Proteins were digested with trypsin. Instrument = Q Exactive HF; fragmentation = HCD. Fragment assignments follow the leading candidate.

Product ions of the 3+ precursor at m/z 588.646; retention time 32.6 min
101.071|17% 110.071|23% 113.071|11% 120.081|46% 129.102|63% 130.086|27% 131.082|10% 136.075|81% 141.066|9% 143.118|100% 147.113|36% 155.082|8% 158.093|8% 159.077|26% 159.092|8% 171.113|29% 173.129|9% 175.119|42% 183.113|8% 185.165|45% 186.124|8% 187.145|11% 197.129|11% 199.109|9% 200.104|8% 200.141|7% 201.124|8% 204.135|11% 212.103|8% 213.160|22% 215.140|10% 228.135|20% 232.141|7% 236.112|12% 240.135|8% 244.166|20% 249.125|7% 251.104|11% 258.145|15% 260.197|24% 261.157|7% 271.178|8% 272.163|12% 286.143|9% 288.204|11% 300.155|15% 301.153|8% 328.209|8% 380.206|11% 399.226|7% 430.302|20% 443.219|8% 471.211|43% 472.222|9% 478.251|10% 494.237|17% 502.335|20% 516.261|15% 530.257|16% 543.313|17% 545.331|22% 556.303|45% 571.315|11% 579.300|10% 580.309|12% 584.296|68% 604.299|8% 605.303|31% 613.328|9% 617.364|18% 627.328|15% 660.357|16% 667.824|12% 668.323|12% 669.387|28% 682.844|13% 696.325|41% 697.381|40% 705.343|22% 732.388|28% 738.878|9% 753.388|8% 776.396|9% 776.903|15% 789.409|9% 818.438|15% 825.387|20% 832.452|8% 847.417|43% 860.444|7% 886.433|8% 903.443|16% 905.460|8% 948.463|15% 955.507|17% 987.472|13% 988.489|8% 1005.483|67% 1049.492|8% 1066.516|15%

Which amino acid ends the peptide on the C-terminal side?
K, that is, lysine.

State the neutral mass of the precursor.
Using (m/z − 1.00728) × 3, the mass is 1762.916 Da.

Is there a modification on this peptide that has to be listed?
Nope.

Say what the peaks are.
101.07 = Imm-Q | 110.07 = Imm-H | 120.08 = Imm-F | 129.10 = y1-H2O | 130.09 = y1-NH3 | 136.08 = Imm-Y | 147.11 = y1 | 187.15 = y3++ | 260.20 = y2 | 430.30 = y4 | 530.26 = b9++ | 580.31 = y10++ | 605.30 = b5 | 667.82 = b11++ | 668.32 = b11++ isotope | 696.33 = b12++ | 738.88 = y13-H2O++ | 825.39 = b7

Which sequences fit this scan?
LRGYDYGPHFQGILK, probability 99%

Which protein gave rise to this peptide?
Fatty acid synthase (FASN, F7DDN1), residues 1078 to 1092.

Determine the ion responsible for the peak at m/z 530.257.
The peak at m/z 530.257 is the ion b9++, which here means the first 9 residues (LRGYDYGPH), charge 2+.